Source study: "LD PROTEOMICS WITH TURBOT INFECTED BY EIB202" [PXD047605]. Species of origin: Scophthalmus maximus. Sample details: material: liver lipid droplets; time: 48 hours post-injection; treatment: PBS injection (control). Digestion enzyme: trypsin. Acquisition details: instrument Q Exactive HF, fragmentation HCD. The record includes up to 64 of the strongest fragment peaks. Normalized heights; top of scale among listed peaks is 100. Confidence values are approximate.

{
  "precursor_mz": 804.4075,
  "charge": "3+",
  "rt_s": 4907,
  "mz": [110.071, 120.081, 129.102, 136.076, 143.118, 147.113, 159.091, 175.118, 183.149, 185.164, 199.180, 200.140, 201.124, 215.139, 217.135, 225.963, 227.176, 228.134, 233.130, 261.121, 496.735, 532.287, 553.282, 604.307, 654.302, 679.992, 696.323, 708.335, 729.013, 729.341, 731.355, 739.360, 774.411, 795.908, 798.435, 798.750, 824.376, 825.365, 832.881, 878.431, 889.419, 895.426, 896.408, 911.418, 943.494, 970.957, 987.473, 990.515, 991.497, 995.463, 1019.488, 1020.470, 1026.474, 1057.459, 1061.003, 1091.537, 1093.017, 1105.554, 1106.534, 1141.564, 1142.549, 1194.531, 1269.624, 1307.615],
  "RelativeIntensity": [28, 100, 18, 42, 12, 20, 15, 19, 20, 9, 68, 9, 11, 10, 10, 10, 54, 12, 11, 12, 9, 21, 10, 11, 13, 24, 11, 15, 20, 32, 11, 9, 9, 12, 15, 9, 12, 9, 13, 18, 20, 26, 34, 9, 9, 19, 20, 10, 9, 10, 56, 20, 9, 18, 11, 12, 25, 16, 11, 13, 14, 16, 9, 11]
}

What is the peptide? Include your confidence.
LIFPYLELDLHSFDLGM[Oxidation]ESR (prob. 0.99)

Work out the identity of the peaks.
110.071 (immonium H), 120.081 (immonium F), 136.076 (immonium Y), 175.118 (y1), 199.180 (a2), 227.176 (b2), 654.302 (y11++), 679.992 (y17+++), 708.335 (y6), 729.013 (y18+++), 729.341 (y18+++ iso1), 824.376 (y14-NH3++), 832.881 (y14++), 889.419 (y15++), 970.957 (y16++), 1019.488 (y17++), 1057.459 (y9), 1093.017 (y18++), 1194.531 (y10), 1307.615 (y11)
Likely also present: YPITEYQPIYFVAESFEDAK [z=3] - 147.113 (y1), 261.121 (b2), 696.323 (y6), 825.365 (y7), 995.463 (y9), 1105.554 (b9)